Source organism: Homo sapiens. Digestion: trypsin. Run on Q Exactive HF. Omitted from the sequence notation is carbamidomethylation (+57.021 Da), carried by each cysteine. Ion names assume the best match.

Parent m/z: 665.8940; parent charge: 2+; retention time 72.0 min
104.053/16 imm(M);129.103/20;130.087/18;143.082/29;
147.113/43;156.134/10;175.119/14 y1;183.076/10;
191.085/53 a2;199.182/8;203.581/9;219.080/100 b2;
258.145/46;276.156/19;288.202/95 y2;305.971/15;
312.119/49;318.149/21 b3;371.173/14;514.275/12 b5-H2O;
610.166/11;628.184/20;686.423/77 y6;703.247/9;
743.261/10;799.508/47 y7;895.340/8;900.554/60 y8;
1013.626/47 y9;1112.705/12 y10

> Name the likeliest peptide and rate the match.
SMVLTLGLIDLR (prob. 0.99)